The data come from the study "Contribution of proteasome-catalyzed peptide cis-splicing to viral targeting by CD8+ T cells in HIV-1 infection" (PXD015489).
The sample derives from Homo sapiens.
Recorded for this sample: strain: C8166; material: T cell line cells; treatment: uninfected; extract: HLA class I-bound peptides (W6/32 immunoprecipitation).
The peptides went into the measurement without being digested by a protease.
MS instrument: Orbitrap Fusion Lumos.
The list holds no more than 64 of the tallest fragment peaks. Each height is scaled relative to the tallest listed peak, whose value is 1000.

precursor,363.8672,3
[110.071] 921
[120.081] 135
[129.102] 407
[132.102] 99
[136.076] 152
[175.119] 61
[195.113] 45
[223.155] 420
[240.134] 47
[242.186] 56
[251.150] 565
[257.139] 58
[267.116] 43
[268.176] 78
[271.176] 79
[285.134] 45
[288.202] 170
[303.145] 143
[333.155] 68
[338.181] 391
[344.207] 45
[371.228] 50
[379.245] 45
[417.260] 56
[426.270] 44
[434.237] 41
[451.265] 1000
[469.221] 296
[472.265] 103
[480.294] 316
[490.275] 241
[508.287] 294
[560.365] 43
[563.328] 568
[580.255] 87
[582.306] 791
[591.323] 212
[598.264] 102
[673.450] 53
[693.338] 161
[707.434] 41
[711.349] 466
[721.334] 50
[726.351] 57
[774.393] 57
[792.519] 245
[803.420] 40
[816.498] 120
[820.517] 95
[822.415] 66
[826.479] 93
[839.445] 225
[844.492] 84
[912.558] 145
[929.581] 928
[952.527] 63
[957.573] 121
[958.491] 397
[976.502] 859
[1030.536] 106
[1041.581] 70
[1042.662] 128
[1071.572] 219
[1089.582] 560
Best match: HLKEMYRL
Confidence: 0.99
Modified residues: none; Formula: C49H80N14O12S; Monoisotopic mass: 1088.5801 Da; Mass error: -0.3 ppm; Matched intensity: 53%; Bonds covered: 7 of 7; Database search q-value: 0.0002; Taxon: Homo sapiens
Annotation: 110.071 [immonium H]; 132.102 [y1]; 136.076 [immonium Y]; 223.155 [a2]; 242.186 [int(LK)]; 251.150 [b2]; 271.176 [y2-NH3]; 288.202 [y2]; 371.228 [int(LKE)]; 379.245 [b3]; 434.237 [y3-NH3]; 451.265 [y3]; 480.294 [a4]; 490.275 [b4-H2O]; 508.287 [b4]; 580.255 [int(EMYR)]; 582.306 [y4]; 693.338 [y5-H2O]; 711.349 [y5]; 822.415 [y6-NH3]; 839.445 [y6]; 952.527 [y7]; 958.491 [b7]; 1089.582 [parent]